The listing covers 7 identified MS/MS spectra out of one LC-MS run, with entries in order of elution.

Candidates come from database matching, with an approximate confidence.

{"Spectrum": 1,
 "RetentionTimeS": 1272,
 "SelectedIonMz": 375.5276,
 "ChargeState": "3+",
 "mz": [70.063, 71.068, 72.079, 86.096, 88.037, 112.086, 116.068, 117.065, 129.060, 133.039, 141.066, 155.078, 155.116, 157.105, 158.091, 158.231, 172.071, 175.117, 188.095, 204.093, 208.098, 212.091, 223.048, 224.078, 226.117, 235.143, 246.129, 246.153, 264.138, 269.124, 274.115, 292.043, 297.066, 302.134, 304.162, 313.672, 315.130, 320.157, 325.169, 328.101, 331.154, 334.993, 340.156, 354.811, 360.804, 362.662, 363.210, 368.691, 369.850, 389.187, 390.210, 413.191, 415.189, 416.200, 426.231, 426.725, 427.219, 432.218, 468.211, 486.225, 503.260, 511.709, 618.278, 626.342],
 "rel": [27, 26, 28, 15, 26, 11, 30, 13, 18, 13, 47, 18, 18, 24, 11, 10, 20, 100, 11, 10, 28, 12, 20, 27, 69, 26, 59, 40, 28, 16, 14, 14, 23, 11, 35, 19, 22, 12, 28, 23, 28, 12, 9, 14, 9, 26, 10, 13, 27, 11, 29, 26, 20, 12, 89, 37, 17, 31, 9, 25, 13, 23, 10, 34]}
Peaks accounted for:
y1 175.117
y4 390.210
y5^2 264.138
y6 626.342
y6^2 313.672
y8^2 426.231
b8^2 432.218
y1-17 158.091
y7-18^2 368.691
a2 246.129
p-17^3 369.850
Imm-P 70.063
Imm-V 72.079
Imm-L/I 86.096
Imm-R-17 112.086
Interpretation: C(+57.02)IPQVHGASR (prob. 99%)

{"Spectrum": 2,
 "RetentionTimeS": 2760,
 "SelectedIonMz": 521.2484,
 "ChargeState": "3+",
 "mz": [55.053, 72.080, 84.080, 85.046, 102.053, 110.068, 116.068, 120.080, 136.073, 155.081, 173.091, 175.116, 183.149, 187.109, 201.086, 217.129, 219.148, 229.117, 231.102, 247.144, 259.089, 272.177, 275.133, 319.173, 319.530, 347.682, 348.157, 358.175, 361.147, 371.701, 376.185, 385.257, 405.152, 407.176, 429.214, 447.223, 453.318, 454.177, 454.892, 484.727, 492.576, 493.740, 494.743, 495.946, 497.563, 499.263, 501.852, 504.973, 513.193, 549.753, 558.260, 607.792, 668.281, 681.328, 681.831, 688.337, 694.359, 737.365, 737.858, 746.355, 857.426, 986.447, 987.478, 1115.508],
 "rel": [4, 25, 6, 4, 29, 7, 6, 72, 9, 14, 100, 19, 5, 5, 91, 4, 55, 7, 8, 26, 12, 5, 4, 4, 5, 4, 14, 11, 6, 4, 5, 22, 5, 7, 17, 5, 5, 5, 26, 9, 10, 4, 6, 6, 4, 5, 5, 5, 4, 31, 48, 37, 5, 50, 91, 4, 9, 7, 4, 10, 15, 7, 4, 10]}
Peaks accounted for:
y1 175.116
y3 385.257
y5^2 319.173
y6 694.359
y6^2 347.682
y7 857.426
y7^2 429.214
y8^2 493.740
y9 1115.508
y9^2 558.260
y10^2 607.792
y11^2 681.328
b2 201.086
b3 348.157
b4 447.223
y8-18^2 484.727
y9-17^2 549.753
a2 173.091
internal FV-28 219.148
internal VE 229.117
internal FV 247.144
internal EFV-18 358.175
internal EFV 376.185
Imm-V 72.080
Imm-E 102.053
Imm-F 120.080
Imm-Y 136.073
Interpretation: AEFVEEYGDHPIR (prob. 99%)

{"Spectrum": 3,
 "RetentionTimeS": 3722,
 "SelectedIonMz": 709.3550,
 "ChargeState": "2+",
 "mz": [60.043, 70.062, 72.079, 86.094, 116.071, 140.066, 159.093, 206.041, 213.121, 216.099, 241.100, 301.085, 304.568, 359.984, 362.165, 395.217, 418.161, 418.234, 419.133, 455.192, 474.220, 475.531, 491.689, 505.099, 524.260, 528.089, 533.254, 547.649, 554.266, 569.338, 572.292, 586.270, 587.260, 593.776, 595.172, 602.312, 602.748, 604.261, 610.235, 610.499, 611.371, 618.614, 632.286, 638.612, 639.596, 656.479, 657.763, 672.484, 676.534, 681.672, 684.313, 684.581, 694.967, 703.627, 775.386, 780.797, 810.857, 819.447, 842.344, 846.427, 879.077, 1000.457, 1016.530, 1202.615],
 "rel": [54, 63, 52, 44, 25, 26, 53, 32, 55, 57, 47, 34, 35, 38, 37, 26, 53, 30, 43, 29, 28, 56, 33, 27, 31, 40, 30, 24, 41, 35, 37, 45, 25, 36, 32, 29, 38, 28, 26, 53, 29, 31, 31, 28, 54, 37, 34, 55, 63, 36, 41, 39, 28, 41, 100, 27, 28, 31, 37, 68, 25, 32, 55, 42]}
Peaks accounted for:
y4 418.234
y5 533.254
y7 775.386
y8 846.427
y10 1016.530
y11 1202.615
b2 216.099
b5 572.292
b9 1000.457
b4-18 455.192
b5-18 554.266
a1 60.043
Imm-V 72.079
Imm-L/I 86.094
Imm-W 159.093
Interpretation: SQWAVALEDGSVR (prob. 90%)

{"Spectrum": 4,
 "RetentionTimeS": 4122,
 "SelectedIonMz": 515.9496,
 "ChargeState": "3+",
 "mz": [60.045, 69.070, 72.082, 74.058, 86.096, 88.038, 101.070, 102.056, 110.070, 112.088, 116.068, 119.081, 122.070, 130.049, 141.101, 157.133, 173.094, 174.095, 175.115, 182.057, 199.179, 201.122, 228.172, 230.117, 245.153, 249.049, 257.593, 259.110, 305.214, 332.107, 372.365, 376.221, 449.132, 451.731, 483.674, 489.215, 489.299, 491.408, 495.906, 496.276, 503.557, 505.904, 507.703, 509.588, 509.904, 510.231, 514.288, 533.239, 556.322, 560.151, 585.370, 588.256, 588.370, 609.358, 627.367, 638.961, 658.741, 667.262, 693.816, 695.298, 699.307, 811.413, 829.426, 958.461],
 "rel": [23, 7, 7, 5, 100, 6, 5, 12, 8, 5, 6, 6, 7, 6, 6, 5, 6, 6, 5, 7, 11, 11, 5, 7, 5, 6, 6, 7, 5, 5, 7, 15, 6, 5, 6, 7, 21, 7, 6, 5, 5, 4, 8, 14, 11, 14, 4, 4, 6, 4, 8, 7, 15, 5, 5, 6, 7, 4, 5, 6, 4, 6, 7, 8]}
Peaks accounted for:
y3 376.221
y4 489.299
y4^2 245.153
y5 588.370
b5 514.288
b6 627.367
b8 829.426
b9 958.461
y8-17^2 451.731
b5-18 496.276
b6-18 609.358
b8-18 811.413
a2 199.179
internal SDE 332.107
Imm-S 60.045
Imm-V 72.082
Imm-L/I 86.096
Imm-D 88.038
Imm-Q 101.070
Imm-E 102.056
Interpretation: ILAESLSDEVLTQK (prob. 90%)

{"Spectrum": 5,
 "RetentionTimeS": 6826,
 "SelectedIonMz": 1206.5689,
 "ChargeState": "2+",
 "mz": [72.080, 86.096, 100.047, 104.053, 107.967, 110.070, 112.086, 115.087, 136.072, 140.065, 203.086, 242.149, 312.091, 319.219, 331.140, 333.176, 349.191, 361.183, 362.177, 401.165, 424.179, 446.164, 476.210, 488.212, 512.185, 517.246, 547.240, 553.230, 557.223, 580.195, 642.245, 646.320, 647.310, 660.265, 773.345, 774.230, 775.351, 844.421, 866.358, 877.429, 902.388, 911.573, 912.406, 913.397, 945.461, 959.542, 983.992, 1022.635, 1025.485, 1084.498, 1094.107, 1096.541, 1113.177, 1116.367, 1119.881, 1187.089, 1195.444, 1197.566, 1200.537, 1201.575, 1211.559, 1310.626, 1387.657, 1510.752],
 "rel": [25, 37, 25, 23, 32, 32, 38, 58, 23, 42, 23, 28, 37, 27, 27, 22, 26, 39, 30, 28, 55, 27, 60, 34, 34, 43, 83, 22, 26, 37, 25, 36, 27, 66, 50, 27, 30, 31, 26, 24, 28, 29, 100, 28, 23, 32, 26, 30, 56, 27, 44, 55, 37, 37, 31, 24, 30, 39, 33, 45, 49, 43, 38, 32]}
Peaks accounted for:
y3 361.183
y4 476.210
y5 547.240
y6 646.320
y7 775.351
y8 912.406
y9 1025.485
y10 1096.541
y11 1211.559
y12 1310.626
y14 1510.752
y18^2 983.992
b2 203.086
b3 331.140
b4 446.164
b6 660.265
b7 773.345
b8 902.388
b11 1201.575
b13 1387.657
y12-17^2 647.310
b6-18 642.245
b10-18 1084.498
p-18^2 1197.566
Imm-V 72.080
Imm-L/I 86.096
Imm-M 104.053
Imm-H 110.070
Imm-R-17 112.086
Interpretation: MAQDVDLESLVDAIHEVADEGR (prob. 99%)

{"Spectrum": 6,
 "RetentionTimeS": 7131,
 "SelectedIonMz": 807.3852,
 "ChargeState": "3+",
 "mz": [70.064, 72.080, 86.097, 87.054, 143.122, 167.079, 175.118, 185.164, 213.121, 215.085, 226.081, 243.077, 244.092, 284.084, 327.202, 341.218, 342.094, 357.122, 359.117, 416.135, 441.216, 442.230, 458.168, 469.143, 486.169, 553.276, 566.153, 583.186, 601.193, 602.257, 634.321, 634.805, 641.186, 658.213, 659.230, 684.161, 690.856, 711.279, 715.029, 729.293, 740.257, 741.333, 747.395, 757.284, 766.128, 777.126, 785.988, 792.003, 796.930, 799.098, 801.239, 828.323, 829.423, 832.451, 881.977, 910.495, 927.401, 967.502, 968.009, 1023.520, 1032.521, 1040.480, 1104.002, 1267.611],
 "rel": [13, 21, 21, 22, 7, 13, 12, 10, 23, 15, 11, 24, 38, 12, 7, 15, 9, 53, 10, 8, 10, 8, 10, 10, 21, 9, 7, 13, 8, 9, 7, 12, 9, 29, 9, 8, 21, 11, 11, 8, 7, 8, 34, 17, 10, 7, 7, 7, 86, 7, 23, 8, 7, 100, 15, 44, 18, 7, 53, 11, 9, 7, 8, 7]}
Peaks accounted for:
y1 175.118
y3 441.216
y5 741.333
y10^2 634.321
y11^2 690.856
y12^2 747.395
y13^2 796.930
y14^2 832.451
y15^2 881.977
y16^2 910.495
y17^2 968.009
y18^2 1032.521
b2 243.077
b3 357.122
b4 486.169
b5 601.193
b6 658.213
b7 757.284
b8 828.323
b9 927.401
b10 1040.480
b12 1267.611
y18-18^2 1023.520
b4-17 469.143
b5-18 583.186
b6-17 641.186
b7-17 740.257
a2 215.085
a4 458.168
internal NE-18 226.081
internal NE 244.092
internal GVAV 327.202
internal ILN 341.218
Imm-V 72.080
Imm-L/I 86.097
Imm-N 87.054
Interpretation: (-17.03)-QMNEDGVAVILNLLGEHYHER (prob. 90%)

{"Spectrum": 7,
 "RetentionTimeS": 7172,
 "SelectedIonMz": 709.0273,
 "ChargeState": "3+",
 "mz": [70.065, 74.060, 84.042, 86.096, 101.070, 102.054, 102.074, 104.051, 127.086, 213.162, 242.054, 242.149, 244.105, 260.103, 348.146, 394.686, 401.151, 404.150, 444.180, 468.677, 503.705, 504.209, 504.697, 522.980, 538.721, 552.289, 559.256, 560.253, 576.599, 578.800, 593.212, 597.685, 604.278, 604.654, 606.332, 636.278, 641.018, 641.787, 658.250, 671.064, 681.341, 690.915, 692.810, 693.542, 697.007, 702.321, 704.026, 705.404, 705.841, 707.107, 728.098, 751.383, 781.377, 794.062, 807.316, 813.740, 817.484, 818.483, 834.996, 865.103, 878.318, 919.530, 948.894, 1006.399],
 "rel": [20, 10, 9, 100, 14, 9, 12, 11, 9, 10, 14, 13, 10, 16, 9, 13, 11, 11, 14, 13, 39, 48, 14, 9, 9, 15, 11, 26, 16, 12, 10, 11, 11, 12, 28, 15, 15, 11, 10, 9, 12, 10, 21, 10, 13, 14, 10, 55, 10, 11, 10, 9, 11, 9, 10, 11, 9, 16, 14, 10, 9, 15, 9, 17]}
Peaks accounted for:
y5 606.332
y6 705.404
y7 818.483
y8 919.530
b7 807.316
b9 1006.399
b9^2 503.705
b10^2 560.253
b6-18 658.250
b13-17^2 702.321
Imm-T 74.060
Imm-L/I 86.096
Imm-Q 101.070
Imm-E 102.054
Imm-M 104.051
b9^2 M+1 504.209
Interpretation: RGEDMSMQALSTLVGNFLR (prob. 90%)

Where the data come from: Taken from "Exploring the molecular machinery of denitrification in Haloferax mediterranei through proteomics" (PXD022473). Species of origin: Haloferax mediterranei ATCC 33500. Membrane pellet solubilised with Triton X-100, enriched by DEAE-Sepharose then Q-Sepharose; TCA precipitation, reduction, alkylation, trypsin in-solution digestion, C18 desalting; Agilent 1290 LC with AdvanceBio peptide mapping column, 6550 QTOF, positive ESI, Auto MS/MS top 20. Sample details: strain: R-4 (ATCC 33500); material: membrane fraction (detergent micelles); genotype: wild type; treatment: anaerobic with 50 mM nitrate (denitrifying); time: 6 days anaerobic incubation; medium: 20% salt water with 0.5% yeast extract; extract: Triton X-100 solubilised membrane proteins; method: reversed-phase peptide LC, positive ESI QTOF, Auto MS/MS. The digesting enzyme was trypsin. Which fragmentation method? CID.